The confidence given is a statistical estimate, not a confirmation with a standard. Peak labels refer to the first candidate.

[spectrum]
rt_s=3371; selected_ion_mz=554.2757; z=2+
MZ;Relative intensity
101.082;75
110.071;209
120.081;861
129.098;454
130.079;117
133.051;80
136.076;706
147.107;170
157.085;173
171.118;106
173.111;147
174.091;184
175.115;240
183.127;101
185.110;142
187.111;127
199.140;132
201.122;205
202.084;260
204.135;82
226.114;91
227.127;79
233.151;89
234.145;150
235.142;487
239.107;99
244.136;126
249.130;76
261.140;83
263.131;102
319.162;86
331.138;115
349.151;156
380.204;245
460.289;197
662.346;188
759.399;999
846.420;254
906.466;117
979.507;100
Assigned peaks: imm(F) 120.081 | b2 202.084 | b3-H2O 331.138 | b3 349.151 | y7++ 380.204 | y4 460.289 | y6 662.346 | y7 759.399 | y8 906.466
Rank 1: NSFPSDATLR 80%
Precursor neutral mass: 1106.537 Da

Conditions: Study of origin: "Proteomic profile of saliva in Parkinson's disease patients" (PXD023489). Source organism: Homo sapiens. Sample details: material: saliva. Protease for the digest: trypsin. MS used: Q Exactive.